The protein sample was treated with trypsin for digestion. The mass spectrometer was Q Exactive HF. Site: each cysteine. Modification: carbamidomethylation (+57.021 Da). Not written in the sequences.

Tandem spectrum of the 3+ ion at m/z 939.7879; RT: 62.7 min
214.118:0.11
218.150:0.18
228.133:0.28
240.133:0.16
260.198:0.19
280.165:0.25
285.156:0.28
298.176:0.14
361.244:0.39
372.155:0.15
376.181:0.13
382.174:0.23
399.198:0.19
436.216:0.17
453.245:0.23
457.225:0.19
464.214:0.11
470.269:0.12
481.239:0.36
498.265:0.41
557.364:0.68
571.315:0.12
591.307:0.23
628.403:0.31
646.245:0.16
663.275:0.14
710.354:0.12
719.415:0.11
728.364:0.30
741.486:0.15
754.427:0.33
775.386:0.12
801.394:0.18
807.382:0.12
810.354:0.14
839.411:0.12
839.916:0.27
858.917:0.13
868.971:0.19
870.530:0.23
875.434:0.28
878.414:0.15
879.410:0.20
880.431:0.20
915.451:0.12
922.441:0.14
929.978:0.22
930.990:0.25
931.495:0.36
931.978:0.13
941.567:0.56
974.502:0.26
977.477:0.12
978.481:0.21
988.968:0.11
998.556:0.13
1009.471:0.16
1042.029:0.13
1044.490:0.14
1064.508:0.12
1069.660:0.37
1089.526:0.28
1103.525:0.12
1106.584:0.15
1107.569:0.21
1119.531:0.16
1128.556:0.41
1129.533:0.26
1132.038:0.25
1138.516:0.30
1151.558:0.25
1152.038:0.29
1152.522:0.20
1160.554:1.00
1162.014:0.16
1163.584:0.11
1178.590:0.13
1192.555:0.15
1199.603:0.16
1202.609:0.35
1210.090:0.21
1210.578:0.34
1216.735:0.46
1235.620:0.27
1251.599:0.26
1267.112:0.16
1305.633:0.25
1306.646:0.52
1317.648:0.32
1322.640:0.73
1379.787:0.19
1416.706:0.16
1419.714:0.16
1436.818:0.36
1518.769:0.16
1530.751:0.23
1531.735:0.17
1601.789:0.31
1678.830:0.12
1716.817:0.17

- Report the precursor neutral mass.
  2816.342 Da, from (m/z − 1.00728) × 3.

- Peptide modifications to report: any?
  Yes. Present: oxidation on M10.

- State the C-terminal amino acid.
  Lysine, symbol K.

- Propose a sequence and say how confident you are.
  GNLNVGGTQM[Oxidation]LDANVDIDVFHSKNDK - confident

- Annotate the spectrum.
  214.118 int VGG; 285.156 b3; 376.181 y3; 382.174 b4-NH3; 399.198 b4; 470.269 a5; 481.239 b5-NH3; 498.265 b5; 591.307 y5; 710.354 y6-H2O; 728.364 y6; 801.394 y14++; 858.917 y15++; 875.434 y7; 915.451 y16++; 974.502 y8; 988.968 y17++; 1044.490 y18-NH3++; 1089.526 y9; 1103.525 y19++; 1132.038 y20++; 1152.038 y21-NH3++; 1160.554 y21++; 1202.609 y10; 1210.090 y22++; 1267.112 y23++; 1317.648 y11; 1416.706 y12; 1530.751 y13; 1601.789 y14; 1716.817 y15

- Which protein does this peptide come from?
  Apolipophorins (100120378, A0A7M7G5E8), residues 2230 to 2255.